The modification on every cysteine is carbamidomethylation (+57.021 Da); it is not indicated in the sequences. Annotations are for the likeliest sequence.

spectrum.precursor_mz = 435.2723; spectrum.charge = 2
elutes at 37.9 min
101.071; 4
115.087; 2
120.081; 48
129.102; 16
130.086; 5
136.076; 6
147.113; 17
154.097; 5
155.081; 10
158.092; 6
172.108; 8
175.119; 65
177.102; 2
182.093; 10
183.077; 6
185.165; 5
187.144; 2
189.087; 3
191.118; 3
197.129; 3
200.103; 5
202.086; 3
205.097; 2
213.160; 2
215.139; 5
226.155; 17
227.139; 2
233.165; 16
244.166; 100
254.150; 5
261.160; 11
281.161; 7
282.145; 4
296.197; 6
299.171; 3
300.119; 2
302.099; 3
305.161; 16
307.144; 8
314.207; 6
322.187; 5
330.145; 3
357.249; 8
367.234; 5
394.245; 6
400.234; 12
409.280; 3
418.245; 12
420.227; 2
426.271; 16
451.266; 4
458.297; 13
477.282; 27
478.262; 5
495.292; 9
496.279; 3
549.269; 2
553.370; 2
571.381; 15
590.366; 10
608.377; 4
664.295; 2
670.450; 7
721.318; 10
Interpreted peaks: y1 +K (147.113) | y2 +P (244.166) | y3 +I (357.249) | y4 +T (458.297) | y5 +L (571.381) | y6 +V (670.450) | b2 +QA (200.103) | b3 +V (299.171) | y1-H2O (129.102) | y1-NH3 (130.086) | y2-H2O (226.155) | y2-NH3 (227.139) | y5-H2O (553.370) | b2-H2O (182.093) | b2-NH3 (183.077) | b3-H2O (281.161) | b3-NH3 (282.145) | b4-H2O (394.245) | b5-H2O (495.292) | b5-NH3 (496.279) | b6-H2O (608.377) | a1 (101.071) | a2 (172.108) | precursor-H2O²⁺ (426.271) | internal-VLT-H2O (296.197) | internal-VLT (314.207)
Best match: QAVLTIPK (strong, 90%)
Mods: none
Elemental formula: C40H72N10O11
Calculated monoisotopic mass: 868.5382 Da
Mass error: -9.4 ppm
Matched intensity: 47%
Cleavages seen: 6 of 7
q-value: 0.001
Protein match: Pigment epithelium-derived factor (SERPINF1, Q95121)
Protein positions: 307-314
Observed mass: 868.530 Da
Order not fixed by the main ion series: Q1-A2

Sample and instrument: Species in the dataset: Homo sapiens and Mycobacterium tuberculosis H37Rv. Experimental condition: material: exhaled breath condensate; extract: total protein, trypsin digest. Proteins were subjected to digestion with trypsin. Instrument used: Q Exactive HF-X.